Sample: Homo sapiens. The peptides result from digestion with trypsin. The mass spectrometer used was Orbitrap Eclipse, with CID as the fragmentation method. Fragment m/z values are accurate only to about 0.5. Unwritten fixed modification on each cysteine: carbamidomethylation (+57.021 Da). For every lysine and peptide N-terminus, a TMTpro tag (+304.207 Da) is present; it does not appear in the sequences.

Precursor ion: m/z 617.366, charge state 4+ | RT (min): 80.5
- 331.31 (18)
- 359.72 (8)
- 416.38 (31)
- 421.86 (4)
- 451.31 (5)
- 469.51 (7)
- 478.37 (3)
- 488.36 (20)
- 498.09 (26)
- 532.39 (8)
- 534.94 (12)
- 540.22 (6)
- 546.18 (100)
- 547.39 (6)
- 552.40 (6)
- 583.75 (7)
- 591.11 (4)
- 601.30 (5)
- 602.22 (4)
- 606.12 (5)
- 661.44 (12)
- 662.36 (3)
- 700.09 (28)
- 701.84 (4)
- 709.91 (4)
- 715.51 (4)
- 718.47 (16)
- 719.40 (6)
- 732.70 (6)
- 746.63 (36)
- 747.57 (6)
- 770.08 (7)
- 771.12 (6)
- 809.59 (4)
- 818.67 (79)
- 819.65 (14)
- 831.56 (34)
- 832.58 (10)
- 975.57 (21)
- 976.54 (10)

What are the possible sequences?
NIWIPMKPYYTK
Estimated confidence: almost certain

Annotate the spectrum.
451.31 y1
552.40 y2
715.51 y3
975.57 y5
488.36 y5++
770.08 y7++
818.67 y8++
546.18 y8+++
532.39 b2
718.47 b3
831.56 b4
416.38 b4++
746.63 b7++
719.40 b3 isotope
832.58 b4 isotope
976.54 y5 isotope

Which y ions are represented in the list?
y1, y2, y3, y5, y7 and y8.

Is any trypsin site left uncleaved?
Missed sites: 0.

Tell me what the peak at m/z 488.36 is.
The ion at m/z 488.36 is y5++, corresponding to the last 5 residues (PYYTK), charge 2+.